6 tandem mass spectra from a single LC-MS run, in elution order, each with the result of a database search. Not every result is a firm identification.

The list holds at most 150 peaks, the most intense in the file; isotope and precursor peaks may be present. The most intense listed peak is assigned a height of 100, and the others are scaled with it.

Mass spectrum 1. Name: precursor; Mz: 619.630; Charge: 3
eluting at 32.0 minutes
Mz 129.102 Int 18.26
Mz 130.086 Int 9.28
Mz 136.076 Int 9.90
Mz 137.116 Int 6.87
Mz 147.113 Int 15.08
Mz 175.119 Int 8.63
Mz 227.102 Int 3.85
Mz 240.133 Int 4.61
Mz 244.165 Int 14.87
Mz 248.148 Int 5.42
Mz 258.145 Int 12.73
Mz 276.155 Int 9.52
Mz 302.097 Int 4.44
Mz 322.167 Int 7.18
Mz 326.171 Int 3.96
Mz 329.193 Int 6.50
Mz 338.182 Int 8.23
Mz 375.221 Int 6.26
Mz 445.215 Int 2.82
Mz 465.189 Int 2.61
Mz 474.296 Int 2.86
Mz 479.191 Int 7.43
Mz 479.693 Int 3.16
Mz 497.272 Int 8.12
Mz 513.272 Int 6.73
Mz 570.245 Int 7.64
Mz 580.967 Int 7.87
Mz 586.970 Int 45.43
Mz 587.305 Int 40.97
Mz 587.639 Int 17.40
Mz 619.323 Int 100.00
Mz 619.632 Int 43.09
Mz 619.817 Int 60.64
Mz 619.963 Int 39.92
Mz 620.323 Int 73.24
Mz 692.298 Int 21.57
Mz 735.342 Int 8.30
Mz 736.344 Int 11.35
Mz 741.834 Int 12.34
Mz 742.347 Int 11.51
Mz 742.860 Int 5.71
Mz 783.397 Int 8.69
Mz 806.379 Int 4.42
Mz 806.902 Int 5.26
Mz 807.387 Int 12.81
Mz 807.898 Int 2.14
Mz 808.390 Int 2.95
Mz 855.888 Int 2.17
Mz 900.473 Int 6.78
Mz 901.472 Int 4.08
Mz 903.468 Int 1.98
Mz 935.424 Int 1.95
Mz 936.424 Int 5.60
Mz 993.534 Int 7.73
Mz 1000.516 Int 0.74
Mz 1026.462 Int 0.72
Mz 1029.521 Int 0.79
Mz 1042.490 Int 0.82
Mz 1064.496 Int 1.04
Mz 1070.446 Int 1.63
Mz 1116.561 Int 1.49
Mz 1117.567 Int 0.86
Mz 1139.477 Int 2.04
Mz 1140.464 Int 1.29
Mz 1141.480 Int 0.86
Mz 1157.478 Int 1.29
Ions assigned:
- 129.102: y_1-H2O
- 130.086: y_1-NH3
- 147.113: y_1
- 227.102: int(PE)
- 258.145: y_2-H2O
- 276.155: y_2
- 322.167: b_6-H3PO4 2+
- 326.171: int(PEV)
- 375.221: y_3
- 474.296: y_4
- 479.191: b_8 2+
- 479.693: b_8 2+ M+1
- 570.245: b_10-H2O 2+
- 586.970: p-H3PO4 3+
- 587.305: p-H3PO4 3+ M+1
- 587.639: p-H3PO4 3+ M+2
- 619.632: p 3+
- 619.963: p 3+ M+1
- 692.298: b_12 2+
- 741.834: b_13 2+
- 806.902: b_15-H3PO4 2+
- 855.888: b_15 2+
- 1070.446: b_9
- 1116.561: y_10
- 1117.567: y_10 M+1
- 1139.477: b_10-H2O
- 1140.464: b_10-NH3
- 1157.478: b_10
What it could be:
1. SSRRSS(ph)SELSPEVVEK (less likely)
2. SSRRS(ph)SSELSPEVVEK (less likely)
3. SS(ph)RRSSSELSPEVVEK (less likely)
4. S(ph)SRRSSSELSPEVVEK (less likely)
Localization is not certain.
Taxon: Mus musculus

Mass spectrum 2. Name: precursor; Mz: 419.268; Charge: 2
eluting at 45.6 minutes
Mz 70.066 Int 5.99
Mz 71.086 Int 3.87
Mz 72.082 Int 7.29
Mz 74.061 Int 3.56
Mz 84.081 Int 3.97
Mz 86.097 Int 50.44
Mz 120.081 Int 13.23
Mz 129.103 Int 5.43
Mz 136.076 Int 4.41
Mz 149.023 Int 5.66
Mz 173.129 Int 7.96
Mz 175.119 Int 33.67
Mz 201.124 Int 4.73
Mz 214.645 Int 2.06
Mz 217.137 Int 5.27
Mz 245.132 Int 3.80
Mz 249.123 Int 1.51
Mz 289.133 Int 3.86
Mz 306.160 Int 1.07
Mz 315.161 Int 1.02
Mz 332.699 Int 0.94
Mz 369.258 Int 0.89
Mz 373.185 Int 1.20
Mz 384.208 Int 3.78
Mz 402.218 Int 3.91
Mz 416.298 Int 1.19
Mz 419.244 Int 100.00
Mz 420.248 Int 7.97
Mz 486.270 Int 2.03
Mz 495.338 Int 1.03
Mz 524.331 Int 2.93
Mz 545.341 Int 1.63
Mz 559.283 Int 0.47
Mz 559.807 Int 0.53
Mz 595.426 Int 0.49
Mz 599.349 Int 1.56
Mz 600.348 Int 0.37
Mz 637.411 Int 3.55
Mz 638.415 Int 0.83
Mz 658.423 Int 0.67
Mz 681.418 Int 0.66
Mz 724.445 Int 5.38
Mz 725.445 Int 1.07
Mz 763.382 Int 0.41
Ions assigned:
- 72.082: immonium V
- 86.097: immonium L/I
- 173.129: a_2
- 201.124: b_2
- 524.331: y_5
- 637.411: y_6
- 638.415: y_6 M+1
- 724.445: y_7
- 725.445: y_7 M+1
What it could be:
1. ISIGNVVK(+8) (less likely)

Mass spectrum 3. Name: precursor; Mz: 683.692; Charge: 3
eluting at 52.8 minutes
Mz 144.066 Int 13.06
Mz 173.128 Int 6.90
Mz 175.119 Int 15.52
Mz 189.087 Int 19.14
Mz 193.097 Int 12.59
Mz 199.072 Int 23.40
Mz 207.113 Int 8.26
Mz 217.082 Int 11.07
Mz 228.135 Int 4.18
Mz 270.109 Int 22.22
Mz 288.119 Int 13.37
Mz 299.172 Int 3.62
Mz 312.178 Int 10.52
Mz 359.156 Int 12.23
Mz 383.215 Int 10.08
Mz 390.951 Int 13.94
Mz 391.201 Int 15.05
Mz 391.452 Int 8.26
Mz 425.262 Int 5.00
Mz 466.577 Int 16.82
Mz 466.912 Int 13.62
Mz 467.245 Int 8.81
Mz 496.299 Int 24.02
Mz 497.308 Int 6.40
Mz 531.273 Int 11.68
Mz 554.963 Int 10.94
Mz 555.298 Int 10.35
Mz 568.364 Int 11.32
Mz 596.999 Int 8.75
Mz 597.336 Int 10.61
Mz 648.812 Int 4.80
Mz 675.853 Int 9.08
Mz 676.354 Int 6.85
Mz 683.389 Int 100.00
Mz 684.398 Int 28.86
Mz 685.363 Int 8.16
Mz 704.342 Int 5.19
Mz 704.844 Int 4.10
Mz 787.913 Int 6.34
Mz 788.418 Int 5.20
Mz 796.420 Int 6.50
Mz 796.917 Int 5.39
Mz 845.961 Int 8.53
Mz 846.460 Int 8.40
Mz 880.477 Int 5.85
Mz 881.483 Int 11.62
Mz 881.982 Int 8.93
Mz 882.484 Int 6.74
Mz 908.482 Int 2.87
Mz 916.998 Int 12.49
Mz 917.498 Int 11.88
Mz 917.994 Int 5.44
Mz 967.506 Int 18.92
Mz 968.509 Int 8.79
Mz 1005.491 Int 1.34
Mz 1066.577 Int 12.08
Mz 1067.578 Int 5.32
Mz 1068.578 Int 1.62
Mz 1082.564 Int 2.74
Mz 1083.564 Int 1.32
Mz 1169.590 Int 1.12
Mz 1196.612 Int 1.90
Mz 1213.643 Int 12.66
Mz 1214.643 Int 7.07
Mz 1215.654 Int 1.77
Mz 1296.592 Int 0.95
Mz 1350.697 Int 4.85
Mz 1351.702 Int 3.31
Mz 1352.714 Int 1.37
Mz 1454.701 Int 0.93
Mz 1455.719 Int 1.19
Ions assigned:
- 175.119: y_1
- 189.087: a_2
- 199.072: b_2-H2O
- 217.082: b_2
- 228.135: int(VQ)
- 270.109: b_3-H2O
- 288.119: b_3
- 299.172: int(AVQ)
- 312.178: y_2
- 359.156: b_4
- 383.215: y_3
- 496.299: y_4
- 497.308: y_4 M+1
- 675.853: y_12 2+
- 676.354: y_12 2+ M+1
- 787.913: y_14-NH3 2+
- 788.418: y_14-NH3 2+ M+1
- 796.420: y_14 2+
- 796.917: y_14 2+ M+1
- 845.961: y_15 2+
- 846.460: y_15 2+ M+1
- 880.477: y_8
- 881.483: y_16 2+
- 881.982: y_16 2+ M+1
- 882.484: y_16 2+ M+2
- 908.482: y_17-NH3 2+
- 916.998: y_17 2+
- 917.498: y_17 2+ M+1
- 917.994: y_17 2+ M+2
- 967.506: y_9
- 968.509: y_9 M+1
- 1066.577: y_10
- 1067.578: y_10 M+1
- 1068.578: y_10 M+2
- 1082.564: b_10
- 1083.564: b_10 M+1
- 1169.590: b_11
- 1196.612: y_11-NH3
- 1213.643: y_11
- 1214.643: y_11 M+1
- 1215.654: y_11 M+2
- 1350.697: y_12
- 1351.702: y_12 M+1
- 1352.714: y_12 M+2
- 1454.701: b_14
What it could be:
1. DTAAVQLHFVSGNNVLAHR (almost certain)
Modified residues: none | Molecular formula: C89H141N29O27 | Matched intensity: 53% | Taxon: Mus musculus | Peptide ends: one end was not made by the enzyme | Residues the ladder does not order: D1-T2, Q6-L7, G12-N14

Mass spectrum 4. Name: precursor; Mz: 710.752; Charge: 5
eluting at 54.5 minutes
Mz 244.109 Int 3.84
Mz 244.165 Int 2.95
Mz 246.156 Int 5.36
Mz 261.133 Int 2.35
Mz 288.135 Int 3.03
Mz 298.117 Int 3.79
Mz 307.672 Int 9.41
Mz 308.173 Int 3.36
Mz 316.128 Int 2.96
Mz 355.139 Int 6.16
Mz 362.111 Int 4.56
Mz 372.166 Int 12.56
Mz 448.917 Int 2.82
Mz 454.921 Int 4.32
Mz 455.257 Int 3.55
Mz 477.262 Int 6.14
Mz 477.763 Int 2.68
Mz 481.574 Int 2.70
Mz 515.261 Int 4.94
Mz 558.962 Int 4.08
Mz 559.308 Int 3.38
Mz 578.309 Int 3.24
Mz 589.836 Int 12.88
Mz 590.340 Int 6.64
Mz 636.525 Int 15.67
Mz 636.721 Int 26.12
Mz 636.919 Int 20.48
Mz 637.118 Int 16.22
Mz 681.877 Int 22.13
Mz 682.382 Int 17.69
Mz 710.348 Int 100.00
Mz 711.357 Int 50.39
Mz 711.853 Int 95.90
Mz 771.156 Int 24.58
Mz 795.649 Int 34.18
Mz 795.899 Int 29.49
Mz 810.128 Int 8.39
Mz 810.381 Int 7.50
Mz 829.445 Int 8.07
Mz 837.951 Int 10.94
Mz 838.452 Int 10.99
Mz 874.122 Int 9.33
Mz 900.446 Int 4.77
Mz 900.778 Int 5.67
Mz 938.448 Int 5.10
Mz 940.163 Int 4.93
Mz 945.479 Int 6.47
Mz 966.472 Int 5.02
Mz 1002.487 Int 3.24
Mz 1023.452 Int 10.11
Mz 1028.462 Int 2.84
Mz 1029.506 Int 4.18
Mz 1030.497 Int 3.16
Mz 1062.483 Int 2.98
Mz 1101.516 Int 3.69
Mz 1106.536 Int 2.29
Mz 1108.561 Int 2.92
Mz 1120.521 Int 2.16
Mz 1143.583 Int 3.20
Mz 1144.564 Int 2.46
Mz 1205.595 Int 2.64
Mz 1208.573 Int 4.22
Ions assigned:
- 244.109: b_2
- 307.672: y_5 2+
- 308.173: y_5 2+ M+1
- 355.139: b_3-NH3
- 362.111: int(PPS(ph))
- 372.166: b_3
- 454.921: y_12 3+
- 455.257: y_12 3+ M+1
- 477.262: y_8 2+
- 477.763: y_8 2+ M+1
- 589.836: y_10 2+
- 590.340: y_10 2+ M+1
- 681.877: y_12 2+
- 682.382: y_12 2+ M+1
- 837.951: y_15 2+
- 838.452: y_15 2+ M+1
- 1029.506: b_10-H3PO4
What it could be:
1. WGQPPS(ph)PTPVPRPPDADPNTPSPKPLEGRPER (about even)
2. WGQPPSPT(ph)PVPRPPDADPNTPSPKPLEGRPER (less likely)
Localization is not certain.
Taxon: Mus musculus

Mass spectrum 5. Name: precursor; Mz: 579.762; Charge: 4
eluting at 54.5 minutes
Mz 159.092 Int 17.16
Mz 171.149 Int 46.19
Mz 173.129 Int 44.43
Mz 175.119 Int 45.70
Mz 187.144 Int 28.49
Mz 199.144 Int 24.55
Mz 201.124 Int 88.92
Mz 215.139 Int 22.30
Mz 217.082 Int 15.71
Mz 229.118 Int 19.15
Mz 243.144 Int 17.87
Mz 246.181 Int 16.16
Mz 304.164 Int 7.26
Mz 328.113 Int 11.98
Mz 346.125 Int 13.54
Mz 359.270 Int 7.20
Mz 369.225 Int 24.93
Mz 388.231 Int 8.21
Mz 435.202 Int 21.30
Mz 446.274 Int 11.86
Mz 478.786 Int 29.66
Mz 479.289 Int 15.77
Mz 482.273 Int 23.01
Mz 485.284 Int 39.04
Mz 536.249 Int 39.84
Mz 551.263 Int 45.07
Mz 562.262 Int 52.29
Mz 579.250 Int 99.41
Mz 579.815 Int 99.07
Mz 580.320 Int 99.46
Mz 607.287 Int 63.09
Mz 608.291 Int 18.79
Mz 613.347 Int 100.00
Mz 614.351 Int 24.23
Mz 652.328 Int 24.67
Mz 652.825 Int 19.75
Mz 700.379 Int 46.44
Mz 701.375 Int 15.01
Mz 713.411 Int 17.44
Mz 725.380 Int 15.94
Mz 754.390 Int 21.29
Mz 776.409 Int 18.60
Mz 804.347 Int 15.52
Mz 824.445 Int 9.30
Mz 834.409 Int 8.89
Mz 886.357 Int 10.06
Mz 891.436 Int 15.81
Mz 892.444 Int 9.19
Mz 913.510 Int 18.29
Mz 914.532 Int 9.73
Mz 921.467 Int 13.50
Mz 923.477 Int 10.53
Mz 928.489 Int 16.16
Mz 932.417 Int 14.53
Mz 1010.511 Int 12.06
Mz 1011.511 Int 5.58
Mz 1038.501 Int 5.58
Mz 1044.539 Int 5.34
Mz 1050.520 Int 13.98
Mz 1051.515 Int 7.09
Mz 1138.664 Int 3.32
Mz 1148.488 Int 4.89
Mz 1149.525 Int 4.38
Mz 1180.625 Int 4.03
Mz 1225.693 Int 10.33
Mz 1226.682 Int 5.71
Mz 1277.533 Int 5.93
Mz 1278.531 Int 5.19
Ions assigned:
- 159.092: immonium W
- 175.119: y_1
- 304.164: y_2
- 328.113: int(ESE-H2O)
- 346.125: int(ESE)
- 435.202: y_3
- 536.249: y_4
- 607.287: y_5
- 608.291: y_5 M+1
- 804.347: b_7
- 834.409: y_8
- 891.436: y_9
- 892.444: y_9 M+1
- 932.417: b_8
- 1038.501: y_10
- 1148.488: b_10
- 1149.525: y_11-H2O
- 1277.533: b_11
- 1278.531: b_11 M+1
What it could be:
1. KGWSESEQSEEFGGGIATMER isolated at M+1 (almost certain)
Modified residues: none | Molecular formula: C97H147N27O37S | Matched intensity: 20% | Taxon: Mus musculus | Residues the ladder does not order: K1-E7, S9-E10, G14-I16

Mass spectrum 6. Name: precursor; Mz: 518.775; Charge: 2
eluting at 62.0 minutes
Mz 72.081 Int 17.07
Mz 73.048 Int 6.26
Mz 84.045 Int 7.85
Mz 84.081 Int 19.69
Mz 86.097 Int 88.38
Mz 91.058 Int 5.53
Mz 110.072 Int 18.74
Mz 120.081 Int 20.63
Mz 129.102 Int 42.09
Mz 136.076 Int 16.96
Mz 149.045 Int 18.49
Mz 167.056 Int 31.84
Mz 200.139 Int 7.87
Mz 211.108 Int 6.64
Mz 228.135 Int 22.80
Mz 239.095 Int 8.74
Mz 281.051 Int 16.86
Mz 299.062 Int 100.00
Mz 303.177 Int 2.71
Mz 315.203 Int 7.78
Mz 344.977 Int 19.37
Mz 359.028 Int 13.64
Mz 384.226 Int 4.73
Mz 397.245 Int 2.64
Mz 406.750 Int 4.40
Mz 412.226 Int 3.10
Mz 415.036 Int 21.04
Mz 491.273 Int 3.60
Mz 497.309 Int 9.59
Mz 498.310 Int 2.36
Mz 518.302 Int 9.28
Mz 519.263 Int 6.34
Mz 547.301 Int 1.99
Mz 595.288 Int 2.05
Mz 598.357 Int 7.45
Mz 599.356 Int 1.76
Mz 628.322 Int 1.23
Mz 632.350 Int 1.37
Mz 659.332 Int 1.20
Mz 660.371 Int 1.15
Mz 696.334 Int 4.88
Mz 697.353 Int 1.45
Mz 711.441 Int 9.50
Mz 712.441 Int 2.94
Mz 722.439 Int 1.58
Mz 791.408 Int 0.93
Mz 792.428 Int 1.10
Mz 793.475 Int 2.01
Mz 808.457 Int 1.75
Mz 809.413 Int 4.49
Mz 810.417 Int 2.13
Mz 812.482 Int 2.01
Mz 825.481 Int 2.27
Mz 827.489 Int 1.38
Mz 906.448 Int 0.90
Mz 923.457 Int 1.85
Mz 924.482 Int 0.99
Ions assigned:
- 84.081: immonium K-NH3
- 86.097: immonium L/I
- 129.102: y_1-H2O
- 200.139: a_2
- 211.108: b_2-NH3
- 228.135: b_2
- 315.203: y_3
- 384.226: y_4-H3PO4
- 497.309: y_5-H3PO4
- 498.310: y_5-H3PO4 M+1
- 595.288: y_5
- 598.357: y_6-H3PO4
- 599.356: y_6-H3PO4 M+1
- 696.334: y_6
- 711.441: y_7-H3PO4
- 712.441: y_7-H3PO4 M+1
- 791.408: y_7-H2O
- 809.413: y_7
- 810.417: y_7 M+1
- 825.481: y_8-H3PO4
- 923.457: y_8
What it could be:
1. LNLTLS(ph)PAK (almost certain)
Modified residues: phosphorylation on S6 | Molecular formula: C43H78N11O16P | Matched intensity: 40% | Taxon: Mus musculus | Residues the ladder does not order: L5-S6, P7-K9

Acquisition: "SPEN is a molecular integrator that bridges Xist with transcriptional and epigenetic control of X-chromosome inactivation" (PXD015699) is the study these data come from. The biological source of the sample is Mus musculus. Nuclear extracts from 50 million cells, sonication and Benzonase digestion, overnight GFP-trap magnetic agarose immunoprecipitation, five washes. Sample conditions: material: nuclear extract; extract: GFP-trap immunoprecipitate. enzyme=trypsin. MS/MS on Q Exactive HF-X, fragmentation by HCD.